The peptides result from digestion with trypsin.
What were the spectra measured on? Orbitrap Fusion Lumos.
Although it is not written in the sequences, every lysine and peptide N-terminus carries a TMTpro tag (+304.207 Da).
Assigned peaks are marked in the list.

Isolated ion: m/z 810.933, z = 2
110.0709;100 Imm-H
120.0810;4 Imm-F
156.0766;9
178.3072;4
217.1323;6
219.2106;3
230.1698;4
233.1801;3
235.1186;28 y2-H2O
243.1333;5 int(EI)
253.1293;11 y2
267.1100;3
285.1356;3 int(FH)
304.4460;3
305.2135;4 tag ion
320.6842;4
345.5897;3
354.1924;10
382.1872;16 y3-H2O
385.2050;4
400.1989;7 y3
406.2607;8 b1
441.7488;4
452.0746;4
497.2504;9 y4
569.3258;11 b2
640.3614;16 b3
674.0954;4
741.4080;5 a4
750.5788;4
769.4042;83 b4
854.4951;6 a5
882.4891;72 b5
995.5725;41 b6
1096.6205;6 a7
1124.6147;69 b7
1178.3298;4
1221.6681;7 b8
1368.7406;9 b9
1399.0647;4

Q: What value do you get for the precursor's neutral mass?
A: 1619.851 Da = 2 × (m/z − 1.00728).

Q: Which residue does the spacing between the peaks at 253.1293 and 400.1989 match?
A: Gap 147.0696: phenylalanine (F), residue mass 147.0684.

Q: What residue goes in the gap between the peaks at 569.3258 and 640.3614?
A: Peak-to-peak difference 71.0356; matches alanine (A), residue mass 71.0371.

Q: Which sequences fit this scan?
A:
1) TYAEILEPFHP	99%

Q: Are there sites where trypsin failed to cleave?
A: None were missed.